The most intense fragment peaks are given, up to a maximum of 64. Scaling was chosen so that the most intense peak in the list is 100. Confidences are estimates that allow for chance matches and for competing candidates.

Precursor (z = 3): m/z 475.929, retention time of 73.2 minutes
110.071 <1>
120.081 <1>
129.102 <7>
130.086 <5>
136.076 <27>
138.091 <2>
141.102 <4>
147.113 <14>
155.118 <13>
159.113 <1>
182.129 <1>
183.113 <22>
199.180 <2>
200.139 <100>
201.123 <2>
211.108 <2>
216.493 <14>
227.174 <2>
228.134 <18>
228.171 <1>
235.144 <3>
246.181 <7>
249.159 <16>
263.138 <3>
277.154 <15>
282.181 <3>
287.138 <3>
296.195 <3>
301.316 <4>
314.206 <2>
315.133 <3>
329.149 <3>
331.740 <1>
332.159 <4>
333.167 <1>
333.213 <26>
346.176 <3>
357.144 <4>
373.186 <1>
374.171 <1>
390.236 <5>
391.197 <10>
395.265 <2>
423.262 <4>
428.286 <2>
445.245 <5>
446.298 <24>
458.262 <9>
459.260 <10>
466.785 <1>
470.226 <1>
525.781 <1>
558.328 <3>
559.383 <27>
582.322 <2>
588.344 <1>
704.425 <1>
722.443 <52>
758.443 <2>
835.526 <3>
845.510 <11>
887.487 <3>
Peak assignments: 147.113 -> y1 +K, 588.344 -> y5, 758.443 -> y7 +GL, 887.487 -> y8 +E, 525.781 -> y9(2+) +Y, 582.322 -> y10(2+) +L, 263.138 -> b2 +VY, 129.102 -> y1-18, 130.086 -> y1-17, 235.144 -> a2, 136.076 -> Y immonium
Ranked matches:
  VYLYEGLLGRDK [probable]
Modified residues: none
Matched intensity: 13%
Protein's organism: Mus musculus
Observed mass: 1424.765 Da
Order taken from the database: V1-Y2, G6-L7, L8-D11
Probable second peptide in the scan: NLYIISVK (2+), giving 228.134 -> b2, 246.181 -> y2, 333.213 -> y3, 391.197 -> b3, 446.298 -> y4, 559.383 -> y5, 722.443 -> y6, 835.526 -> y7

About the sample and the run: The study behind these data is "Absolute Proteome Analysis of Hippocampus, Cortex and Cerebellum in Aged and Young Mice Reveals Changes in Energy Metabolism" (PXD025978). Source organism: Mus musculus. Sample conditions: strain: C57BL/10J; extract: SDS lysate, MED FASP LysC and trypsin digest. Enzymatic digestion was performed using trypsin. MS2 spectra: HCD, acquired on Q Exactive HF.